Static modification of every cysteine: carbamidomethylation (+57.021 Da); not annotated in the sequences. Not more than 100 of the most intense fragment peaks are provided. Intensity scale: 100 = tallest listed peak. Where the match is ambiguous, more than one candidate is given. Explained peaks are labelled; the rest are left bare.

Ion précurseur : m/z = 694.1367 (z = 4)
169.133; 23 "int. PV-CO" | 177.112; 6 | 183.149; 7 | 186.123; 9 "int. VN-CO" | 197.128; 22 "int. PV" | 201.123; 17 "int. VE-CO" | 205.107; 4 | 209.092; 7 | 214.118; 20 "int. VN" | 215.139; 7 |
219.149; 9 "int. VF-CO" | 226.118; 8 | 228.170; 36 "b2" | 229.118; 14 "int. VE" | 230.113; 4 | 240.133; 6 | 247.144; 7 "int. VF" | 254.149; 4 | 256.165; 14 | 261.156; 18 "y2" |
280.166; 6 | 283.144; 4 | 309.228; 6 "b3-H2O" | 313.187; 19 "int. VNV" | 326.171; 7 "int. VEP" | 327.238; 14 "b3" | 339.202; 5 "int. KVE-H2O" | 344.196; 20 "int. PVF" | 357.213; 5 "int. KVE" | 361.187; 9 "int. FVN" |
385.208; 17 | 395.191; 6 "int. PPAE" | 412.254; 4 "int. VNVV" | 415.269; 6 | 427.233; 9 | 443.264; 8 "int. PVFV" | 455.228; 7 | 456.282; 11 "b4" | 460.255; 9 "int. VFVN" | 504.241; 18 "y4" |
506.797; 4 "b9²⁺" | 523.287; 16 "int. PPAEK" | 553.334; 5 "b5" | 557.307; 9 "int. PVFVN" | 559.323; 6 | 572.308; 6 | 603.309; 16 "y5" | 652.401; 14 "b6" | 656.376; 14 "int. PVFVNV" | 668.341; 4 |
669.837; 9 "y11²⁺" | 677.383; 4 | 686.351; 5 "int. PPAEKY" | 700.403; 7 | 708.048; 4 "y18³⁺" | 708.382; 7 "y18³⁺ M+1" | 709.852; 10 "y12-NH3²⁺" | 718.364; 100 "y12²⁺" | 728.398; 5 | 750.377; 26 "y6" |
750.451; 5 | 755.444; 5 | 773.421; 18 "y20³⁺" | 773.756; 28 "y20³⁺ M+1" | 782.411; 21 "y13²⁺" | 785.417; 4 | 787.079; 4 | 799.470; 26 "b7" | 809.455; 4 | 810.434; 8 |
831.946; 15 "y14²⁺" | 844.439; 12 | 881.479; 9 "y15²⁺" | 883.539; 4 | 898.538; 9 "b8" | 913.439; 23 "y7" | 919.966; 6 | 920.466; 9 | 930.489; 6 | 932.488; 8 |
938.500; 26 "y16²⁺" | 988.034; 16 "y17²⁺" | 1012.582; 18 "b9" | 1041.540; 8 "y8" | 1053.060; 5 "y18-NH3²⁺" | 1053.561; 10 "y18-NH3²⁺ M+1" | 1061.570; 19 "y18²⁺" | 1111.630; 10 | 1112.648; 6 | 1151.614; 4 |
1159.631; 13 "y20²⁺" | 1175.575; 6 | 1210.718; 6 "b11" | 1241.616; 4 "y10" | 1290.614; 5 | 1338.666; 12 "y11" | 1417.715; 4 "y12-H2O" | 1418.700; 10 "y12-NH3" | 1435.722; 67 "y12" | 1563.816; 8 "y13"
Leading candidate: VKVEPVFVNVVKPPAEKYFVNENK
Match confidence: very high
Monoisotopic mass: 2772.5214 Da
Share of listed intensity explained: 78%
Backbone bonds with an ion: 19 of 23
Order taken from the database: V1-K2, A15-E16, N21-E22, N23-K24

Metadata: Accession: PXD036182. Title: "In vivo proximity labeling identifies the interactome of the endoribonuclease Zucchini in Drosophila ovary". Biological source: Drosophila melanogaster. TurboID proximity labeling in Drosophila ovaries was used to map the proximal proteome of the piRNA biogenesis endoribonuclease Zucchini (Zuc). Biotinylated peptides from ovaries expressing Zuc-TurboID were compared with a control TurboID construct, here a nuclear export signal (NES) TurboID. The sample: material: ovary; extract: streptavidin-enriched biotinylated peptides. Enzyme used for proteolysis: trypsin. Tandem mass spectra were obtained on Orbitrap Eclipse by means of HCD fragmentation.